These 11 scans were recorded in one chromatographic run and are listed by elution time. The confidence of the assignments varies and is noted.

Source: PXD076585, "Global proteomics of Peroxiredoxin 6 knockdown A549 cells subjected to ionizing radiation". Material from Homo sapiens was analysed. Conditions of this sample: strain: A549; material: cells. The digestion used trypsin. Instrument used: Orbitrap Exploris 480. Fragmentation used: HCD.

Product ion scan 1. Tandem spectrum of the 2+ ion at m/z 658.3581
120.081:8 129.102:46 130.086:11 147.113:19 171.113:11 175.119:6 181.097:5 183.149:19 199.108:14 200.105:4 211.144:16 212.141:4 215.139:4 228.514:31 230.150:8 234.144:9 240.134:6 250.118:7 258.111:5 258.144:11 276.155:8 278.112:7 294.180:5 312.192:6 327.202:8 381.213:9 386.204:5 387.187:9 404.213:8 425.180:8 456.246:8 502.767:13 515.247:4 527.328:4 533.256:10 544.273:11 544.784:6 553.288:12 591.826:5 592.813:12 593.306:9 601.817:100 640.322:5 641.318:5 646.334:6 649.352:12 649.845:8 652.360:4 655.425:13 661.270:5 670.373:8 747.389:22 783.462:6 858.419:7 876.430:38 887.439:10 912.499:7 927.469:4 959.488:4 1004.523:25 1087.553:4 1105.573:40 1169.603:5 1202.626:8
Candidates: {"LPTKETIEQEK": "99%"}
Chemical formula: C57H98N14O21 | Protein's organism: Homo sapiens | Stretches of unproven order: none
Labelled peaks: 129.102 (y1-H2O), 130.086 (y1-NH3), 147.113 (y1), 171.113 (int. PT-CO), 181.097 (int. PT-H2O), 183.149 (a2), 199.108 (int. PT), 211.144 (b2), 212.141 (int. TK-H2O), 215.139 (int. TI), 230.150 (int. TK), 258.111 (int. EQ), 258.144 (y2-H2O), 276.155 (y2), 294.180 (b3-H2O), 312.192 (b3), 327.202 (int. PTK), 386.204 (y3-H2O), 387.187 (y3-NH3), 404.213 (y3), 456.246 (int. PTKE), 502.767 (y8++), 515.247 (y4-H2O), 533.256 (y4), 553.288 (y9++), 592.813 (y10-H2O++), 593.306 (y10-NH3++), 601.817 (y10++), 646.334 (y5), 649.352 (p-H2O++), 649.845 (p-NH3++), 652.360 (b6-H2O), 670.373 (b6), 747.389 (y6), 783.462 (b7), 858.419 (y7-H2O), 876.430 (y7), 912.499 (b8), 1004.523 (y8), 1087.553 (y9-H2O), 1105.573 (y9), 1169.603 (b10), 1202.626 (y10)

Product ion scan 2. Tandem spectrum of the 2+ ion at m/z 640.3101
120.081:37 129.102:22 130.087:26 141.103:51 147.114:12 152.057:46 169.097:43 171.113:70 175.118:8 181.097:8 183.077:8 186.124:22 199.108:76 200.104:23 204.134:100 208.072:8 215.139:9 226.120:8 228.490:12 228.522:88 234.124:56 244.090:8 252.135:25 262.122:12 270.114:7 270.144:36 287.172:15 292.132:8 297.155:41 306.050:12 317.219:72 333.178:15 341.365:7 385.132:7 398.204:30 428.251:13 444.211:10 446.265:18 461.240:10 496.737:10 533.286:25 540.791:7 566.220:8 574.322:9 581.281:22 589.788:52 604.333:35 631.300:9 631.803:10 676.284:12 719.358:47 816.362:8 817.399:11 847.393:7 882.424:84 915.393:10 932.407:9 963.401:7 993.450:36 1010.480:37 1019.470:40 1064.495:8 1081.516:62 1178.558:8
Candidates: not identified

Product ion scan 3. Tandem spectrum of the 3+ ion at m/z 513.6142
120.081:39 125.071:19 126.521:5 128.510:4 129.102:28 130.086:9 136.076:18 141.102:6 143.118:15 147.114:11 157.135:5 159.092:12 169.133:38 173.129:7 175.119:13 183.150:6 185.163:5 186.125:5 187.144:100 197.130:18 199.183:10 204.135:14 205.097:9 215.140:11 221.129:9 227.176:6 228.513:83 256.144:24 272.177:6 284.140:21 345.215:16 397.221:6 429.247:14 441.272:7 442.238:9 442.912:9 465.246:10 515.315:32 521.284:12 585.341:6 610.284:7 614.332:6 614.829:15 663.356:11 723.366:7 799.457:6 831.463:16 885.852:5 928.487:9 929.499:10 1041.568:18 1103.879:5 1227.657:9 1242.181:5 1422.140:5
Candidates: {"TIPWLEDRVPQK(cam)": "35%", "TIPWLED(cam)RVPQK": "15%"}
The site of the modification is ambiguous.
Labelled peaks (first sequence): 159.092 (immonium W), 186.125 (y1-H2O), 187.144 (a2), 197.130 (b2-H2O), 204.135 (y1), 215.140 (b2), 256.144 (y4-NH3++), 429.247 (y3), 442.238 (y10+++), 521.284 (y8++), 614.332 (y9++), 799.457 (y6), 928.487 (y7), 1041.568 (y8), 1227.657 (y9)

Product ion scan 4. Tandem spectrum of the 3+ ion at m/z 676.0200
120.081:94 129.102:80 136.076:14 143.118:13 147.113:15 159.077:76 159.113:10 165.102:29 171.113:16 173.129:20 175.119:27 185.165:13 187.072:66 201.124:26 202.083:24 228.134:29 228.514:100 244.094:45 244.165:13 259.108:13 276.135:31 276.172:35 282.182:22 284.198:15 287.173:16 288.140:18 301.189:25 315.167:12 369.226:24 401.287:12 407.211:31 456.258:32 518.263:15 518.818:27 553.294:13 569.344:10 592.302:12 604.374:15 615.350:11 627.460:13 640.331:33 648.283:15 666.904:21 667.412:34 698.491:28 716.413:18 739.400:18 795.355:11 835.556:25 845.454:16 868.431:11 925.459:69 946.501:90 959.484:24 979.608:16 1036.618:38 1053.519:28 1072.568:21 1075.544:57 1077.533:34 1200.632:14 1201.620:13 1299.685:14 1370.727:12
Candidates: {"DAGEGLLAVQITDQEGK(cam)PK": "50%", "DAGEGLLAVQITDQE(cam)GKPK": "20%"}
The site of the modification is ambiguous.
Labelled peaks (first sequence): 129.102 (y1-H2O), 147.113 (y1), 159.077 (a2), 187.072 (b2), 244.094 (b3), 244.165 (y2), 592.302 (y10-NH3++), 615.350 (y5), 959.484 (y8), 1072.568 (y9), 1200.632 (y10), 1299.685 (y11), 1370.727 (y12)

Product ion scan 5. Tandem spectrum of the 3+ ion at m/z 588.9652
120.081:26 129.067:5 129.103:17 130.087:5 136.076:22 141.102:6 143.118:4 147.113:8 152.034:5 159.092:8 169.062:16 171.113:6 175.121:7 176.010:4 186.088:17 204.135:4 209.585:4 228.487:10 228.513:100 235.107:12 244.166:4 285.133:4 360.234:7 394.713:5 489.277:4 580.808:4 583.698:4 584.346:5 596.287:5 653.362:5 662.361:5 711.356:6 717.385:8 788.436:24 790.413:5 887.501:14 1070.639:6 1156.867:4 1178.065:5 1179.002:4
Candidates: {"GQFSTDELVAEVEK(cam)R": "70%"}
Labelled peaks: 120.081 (immonium F), 169.062 (b2-NH3), 175.121 (y1), 186.088 (b2), 360.234 (y2), 394.713 (y6++), 489.277 (y3), 717.385 (y5), 788.436 (y6), 790.413 (y13++), 887.501 (y7)

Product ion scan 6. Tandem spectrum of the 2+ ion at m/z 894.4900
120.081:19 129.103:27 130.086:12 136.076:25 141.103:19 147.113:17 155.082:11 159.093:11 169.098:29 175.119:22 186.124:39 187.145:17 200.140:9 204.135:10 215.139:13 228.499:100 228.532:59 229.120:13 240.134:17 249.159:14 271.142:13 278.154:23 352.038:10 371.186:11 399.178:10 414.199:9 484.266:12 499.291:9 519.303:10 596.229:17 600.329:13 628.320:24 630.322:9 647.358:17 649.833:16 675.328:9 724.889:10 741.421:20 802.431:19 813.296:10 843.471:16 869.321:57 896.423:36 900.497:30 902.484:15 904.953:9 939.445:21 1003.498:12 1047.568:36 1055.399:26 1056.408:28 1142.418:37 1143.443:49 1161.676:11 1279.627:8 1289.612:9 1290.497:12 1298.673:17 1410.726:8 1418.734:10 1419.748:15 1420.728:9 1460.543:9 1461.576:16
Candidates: {"IAK(cam)EEIFGPVQQIMK": "70%"}
Labelled peaks: 120.081 (immonium F), 129.103 (y1-H2O), 130.086 (y1-NH3), 147.113 (y1), 278.154 (y2), 499.291 (b4), 519.303 (y4), 628.320 (b5), 630.322 (y5-NH3), 647.358 (y5), 741.421 (b6), 802.431 (y13++), 843.471 (y7), 900.497 (y8), 1047.568 (y9), 1418.734 (y12), 1419.748 (y12 13C)

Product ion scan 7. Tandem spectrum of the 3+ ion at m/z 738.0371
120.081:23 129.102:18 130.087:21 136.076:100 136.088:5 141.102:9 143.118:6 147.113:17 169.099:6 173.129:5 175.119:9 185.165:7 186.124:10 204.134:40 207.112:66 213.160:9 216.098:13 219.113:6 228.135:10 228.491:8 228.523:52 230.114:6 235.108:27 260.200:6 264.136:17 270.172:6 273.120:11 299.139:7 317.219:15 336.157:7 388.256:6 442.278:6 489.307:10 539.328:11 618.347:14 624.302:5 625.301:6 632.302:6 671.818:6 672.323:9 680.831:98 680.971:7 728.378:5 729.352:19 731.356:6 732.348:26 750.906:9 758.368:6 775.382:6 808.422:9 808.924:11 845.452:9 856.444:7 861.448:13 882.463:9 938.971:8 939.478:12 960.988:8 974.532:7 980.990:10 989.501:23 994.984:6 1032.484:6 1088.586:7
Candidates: unidentified

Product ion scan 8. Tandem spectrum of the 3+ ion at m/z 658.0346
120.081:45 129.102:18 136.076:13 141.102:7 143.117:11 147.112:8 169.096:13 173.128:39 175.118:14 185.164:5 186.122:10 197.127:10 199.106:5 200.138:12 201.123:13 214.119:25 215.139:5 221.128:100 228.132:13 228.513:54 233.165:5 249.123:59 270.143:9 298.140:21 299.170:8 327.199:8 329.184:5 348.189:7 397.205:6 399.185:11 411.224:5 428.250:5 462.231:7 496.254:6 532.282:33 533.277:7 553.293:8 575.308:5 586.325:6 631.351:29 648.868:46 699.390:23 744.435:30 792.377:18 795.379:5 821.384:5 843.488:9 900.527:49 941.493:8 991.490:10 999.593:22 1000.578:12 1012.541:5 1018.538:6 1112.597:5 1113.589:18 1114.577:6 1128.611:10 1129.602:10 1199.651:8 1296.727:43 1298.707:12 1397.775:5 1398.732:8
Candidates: {"TFVNITPAEVGVLVGK(cam)DR": "50%", "TFVNITPAEVGVLVGKD(cam)R": "20%"}
The site of the modification is ambiguous.
Labelled peaks (first sequence): 120.081 (immonium F), 141.102 (int. PA-CO), 169.096 (int. PA), 175.118 (y1), 186.122 (int. VN-CO), 197.127 (int. IT-H2O), 199.106 (int. TP), 200.138 (int. NI-CO), 214.119 (int. VN), 215.139 (int. IT), 221.128 (a2), 228.132 (int. NI), 249.123 (b2), 270.143 (int. TPA), 298.140 (int. PAE), 348.189 (b3), 397.205 (int. PAEV), 399.185 (int. TPAE), 428.250 (int. VNIT), 462.231 (b4), 532.282 (y4), 553.293 (int. PAEVGV), 631.351 (y5), 648.868 (y12++), 699.390 (y13++), 744.435 (y6), 900.527 (y8), 999.593 (y9), 1296.727 (y12), 1397.775 (y13)

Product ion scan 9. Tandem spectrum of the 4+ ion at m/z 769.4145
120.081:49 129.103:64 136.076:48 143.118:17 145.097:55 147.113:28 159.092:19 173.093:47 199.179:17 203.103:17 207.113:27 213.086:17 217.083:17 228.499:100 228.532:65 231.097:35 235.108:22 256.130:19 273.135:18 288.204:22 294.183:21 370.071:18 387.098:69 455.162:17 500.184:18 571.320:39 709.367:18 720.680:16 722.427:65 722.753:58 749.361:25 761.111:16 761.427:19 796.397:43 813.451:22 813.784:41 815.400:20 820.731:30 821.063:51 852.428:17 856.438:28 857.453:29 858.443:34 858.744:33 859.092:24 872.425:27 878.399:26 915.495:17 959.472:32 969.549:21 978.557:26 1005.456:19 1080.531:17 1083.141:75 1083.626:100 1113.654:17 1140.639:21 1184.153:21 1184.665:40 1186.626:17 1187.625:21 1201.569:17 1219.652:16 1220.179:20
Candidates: unidentified

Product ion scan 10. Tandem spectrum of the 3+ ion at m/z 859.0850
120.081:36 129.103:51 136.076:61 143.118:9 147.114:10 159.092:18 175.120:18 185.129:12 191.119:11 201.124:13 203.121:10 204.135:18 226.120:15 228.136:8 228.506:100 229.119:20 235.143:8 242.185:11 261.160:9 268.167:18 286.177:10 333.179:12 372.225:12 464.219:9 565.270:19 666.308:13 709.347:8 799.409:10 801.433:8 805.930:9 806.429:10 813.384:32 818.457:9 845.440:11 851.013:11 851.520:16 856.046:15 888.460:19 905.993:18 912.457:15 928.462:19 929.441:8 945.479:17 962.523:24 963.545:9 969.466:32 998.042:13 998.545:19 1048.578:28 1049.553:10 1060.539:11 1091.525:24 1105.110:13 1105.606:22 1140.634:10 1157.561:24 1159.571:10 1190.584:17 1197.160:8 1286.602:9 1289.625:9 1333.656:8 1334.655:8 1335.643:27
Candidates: {"IKWGDAGAEYVVESTGVFTTME(cam)K": "65%", "IKWGDAGAEYVVESTGVFTTM(cam)EK": "5%"}
The site of the modification is ambiguous.
Labelled peaks (first sequence): 120.081 (immonium F), 129.103 (y1-H2O), 136.076 (immonium Y), 147.114 (y1), 159.092 (immonium W), 242.185 (b2), 333.179 (y2), 464.219 (y3), 565.270 (y4), 666.308 (y5), 799.409 (b8), 813.384 (y6), 912.457 (y7), 928.462 (b9), 969.466 (y8), 1091.525 (b10), 1157.561 (y10), 1190.584 (b11), 1286.602 (y11)

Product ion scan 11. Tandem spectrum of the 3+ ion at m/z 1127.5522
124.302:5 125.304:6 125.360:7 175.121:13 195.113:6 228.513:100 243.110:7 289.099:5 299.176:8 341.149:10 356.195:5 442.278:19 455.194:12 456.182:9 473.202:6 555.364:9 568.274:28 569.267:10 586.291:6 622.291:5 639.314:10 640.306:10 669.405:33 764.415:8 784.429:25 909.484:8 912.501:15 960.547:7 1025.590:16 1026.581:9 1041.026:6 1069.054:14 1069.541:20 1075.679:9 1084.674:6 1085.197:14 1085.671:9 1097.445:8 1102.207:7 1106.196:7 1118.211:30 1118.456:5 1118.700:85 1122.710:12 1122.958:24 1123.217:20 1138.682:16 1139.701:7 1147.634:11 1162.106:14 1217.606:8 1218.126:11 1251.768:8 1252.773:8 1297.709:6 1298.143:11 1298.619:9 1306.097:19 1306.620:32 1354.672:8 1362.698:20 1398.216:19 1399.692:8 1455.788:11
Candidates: {"ETGANLAIC(cam)QWGFDDEANHLLLQN(deam)NLPAVR": "85%"}
Chemical formula: C147H226N42O48S | Protein's organism: Homo sapiens | Stretches of unproven order: E1-N5, C9-Q10, G12-D14, D15-H19, P27-V29
Labelled peaks: 175.121 (y1), 243.110 (int. GAN), 299.176 (int. ANL), 341.149 (b4-H2O), 356.195 (int. GANL), 442.278 (y4), 455.194 (b5-H2O), 456.182 (b5-NH3), 473.202 (b5), 555.364 (y5), 568.274 (b6-H2O), 569.267 (b6-NH3), 586.291 (b6), 639.314 (b7-H2O), 640.306 (b7-NH3), 669.405 (y6), 784.429 (y7), 909.484 (y16++), 912.501 (y8), 1025.590 (y9), 1069.054 (y19++), 1138.682 (y10), 1162.106 (y20++), 1217.606 (y21-NH3++), 1251.768 (y11), 1252.773 (y11 13C), 1306.097 (y22++), 1362.698 (y23++), 1398.216 (y24++)